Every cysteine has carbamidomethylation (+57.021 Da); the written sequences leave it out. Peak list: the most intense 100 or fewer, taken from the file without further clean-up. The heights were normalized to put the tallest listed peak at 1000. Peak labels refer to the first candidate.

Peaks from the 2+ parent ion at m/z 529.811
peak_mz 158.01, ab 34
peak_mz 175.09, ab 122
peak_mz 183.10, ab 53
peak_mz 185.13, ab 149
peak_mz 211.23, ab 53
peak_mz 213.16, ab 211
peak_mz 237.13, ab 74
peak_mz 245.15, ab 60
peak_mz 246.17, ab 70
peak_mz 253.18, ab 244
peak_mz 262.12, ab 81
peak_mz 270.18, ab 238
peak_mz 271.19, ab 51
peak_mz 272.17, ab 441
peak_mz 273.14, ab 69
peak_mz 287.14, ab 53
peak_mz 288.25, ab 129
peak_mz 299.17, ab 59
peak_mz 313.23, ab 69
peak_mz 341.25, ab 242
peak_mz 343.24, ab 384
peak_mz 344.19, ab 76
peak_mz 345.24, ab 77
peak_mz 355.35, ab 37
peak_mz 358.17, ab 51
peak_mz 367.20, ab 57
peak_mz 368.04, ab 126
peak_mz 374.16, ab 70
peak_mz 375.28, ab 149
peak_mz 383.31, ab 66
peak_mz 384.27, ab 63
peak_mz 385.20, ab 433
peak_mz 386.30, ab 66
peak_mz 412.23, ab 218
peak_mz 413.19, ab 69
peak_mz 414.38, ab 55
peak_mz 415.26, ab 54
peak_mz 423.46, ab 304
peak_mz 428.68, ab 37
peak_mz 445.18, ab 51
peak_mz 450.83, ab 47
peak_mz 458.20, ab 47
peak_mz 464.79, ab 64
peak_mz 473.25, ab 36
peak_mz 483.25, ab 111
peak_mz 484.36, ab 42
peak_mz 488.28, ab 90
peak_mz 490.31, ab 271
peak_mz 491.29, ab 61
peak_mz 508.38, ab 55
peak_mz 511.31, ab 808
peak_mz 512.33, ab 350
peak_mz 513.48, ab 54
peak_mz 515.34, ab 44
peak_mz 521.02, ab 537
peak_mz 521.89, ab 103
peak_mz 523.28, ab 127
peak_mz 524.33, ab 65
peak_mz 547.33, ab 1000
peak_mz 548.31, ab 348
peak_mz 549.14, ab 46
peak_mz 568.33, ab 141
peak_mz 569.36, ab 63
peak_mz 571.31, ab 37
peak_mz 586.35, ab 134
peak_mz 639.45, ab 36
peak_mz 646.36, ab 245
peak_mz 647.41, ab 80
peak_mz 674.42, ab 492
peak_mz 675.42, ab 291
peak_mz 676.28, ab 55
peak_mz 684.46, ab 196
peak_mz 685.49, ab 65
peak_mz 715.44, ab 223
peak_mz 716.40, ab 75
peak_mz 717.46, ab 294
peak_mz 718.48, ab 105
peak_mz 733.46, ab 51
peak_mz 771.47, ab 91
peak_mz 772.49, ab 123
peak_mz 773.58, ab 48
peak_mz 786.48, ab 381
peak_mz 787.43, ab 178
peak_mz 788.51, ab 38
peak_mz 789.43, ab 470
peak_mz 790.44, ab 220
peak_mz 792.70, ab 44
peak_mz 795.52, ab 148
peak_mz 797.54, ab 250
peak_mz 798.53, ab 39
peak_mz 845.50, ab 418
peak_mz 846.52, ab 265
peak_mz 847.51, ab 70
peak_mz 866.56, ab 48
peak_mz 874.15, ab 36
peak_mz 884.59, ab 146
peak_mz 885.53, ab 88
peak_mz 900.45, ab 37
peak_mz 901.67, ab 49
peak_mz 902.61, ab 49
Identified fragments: [(175.09, "y(1)"), (253.18, "b(2)-NH3"), (262.12, "y(2)"), (270.18, "b(2)"), (358.17, "y(3)-NH3"), (367.20, "b(3)-H2O"), (375.28, "y(3)"), (385.20, "b(3)"), (386.30, "b(3) 13C"), (488.28, "y(4)"), (521.02, "precursor-H2O(2+)"), (571.31, "b(4)"), (674.42, "y(5)"), (684.46, "b(5)"), (685.49, "b(5) 13C"), (771.47, "y(6)-H2O"), (789.43, "y(6)"), (790.44, "y(6) 13C"), (797.54, "b(6)"), (798.53, "b(6) 13C"), (866.56, "b(7)-H2O"), (884.59, "b(7)"), (885.53, "b(7) 13C")]
Top candidate: LRDWLLSR
Match confidence: almost certain, 99%
Alternatives: nothing close
Mods: none
Intensity explained: 28%
Backbone bonds with an ion: 6 of 7
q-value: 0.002
Protein: Leucine--tRNA ligase (leuS, U1EW46)
Residues: 427-434
Precursor neutral mass: 1057.607 Da
Stretches of unproven order: L1-R2

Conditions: The biological source of the sample is Cutibacterium granulosum DSM 20700. Enzyme: trypsin. Measured on Orbitrap Fusion Lumos (CID). The fragment scans are low resolution (about ±0.5 m/z).